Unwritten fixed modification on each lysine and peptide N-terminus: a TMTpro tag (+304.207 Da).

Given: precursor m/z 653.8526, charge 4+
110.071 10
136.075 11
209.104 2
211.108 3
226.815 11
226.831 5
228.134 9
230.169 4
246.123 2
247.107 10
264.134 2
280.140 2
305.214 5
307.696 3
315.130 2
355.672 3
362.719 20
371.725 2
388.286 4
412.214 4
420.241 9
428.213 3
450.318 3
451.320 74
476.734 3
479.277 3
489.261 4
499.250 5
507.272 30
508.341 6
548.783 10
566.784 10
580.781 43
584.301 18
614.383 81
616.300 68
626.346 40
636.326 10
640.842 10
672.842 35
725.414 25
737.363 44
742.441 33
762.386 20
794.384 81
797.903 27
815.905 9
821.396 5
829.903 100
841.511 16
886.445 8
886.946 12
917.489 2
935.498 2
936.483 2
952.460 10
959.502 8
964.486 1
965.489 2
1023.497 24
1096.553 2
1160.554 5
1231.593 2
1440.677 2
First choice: M(ox)EELEAHAIENAIVQYK
Est. probability: 99%
PTMs: oxidation on M1
Molecular formula: C103[13C]14H188N24[15N]4O36S
Error: +0.0 ppm
Intensity explained: 75%
Cleavages seen: 12 of 16
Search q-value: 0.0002
Protein match: DNA binding HTH domain-containing protein (Bd1238, Q6MNL0)
Protein positions: 90-106
Precursor neutral mass: 2611.381 Da
Fragment assignments:
110.071 → immonium H
136.075 → immonium Y
209.104 → int(AH)
228.134 → int(VQ)
280.140 → int(AHA)
305.214 → tag ion
307.696 → y2^2
315.130 → int(ENA)
371.725 → y3^2
428.213 → int(AIEN)
451.320 → y1
580.781 → b7^2
614.383 → y2
616.300 → b8^2
626.346 → y8-17^2
672.842 → b9^2
725.414 → y3-17
737.363 → b10^2
742.441 → y3
794.384 → b11^2
821.396 → b12-17^2
829.903 → b12^2
841.511 → y4
886.445 → b13^2
886.946 → b13^2 iso1
952.460 → b5
959.502 → b6-64
1023.497 → b6
1096.553 → b7-64
1160.554 → b7
1231.593 → b8

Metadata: The biological material was derived from Bdellovibrio bacteriovorus HD100. Sample details: strain: HD100 and K-12 MG1655; material: cell pellet; genotype: wild type; medium: Ca/HEPES buffer. The proteins underwent trypsin digestion. Note that the instrument was Orbitrap Fusion Lumos.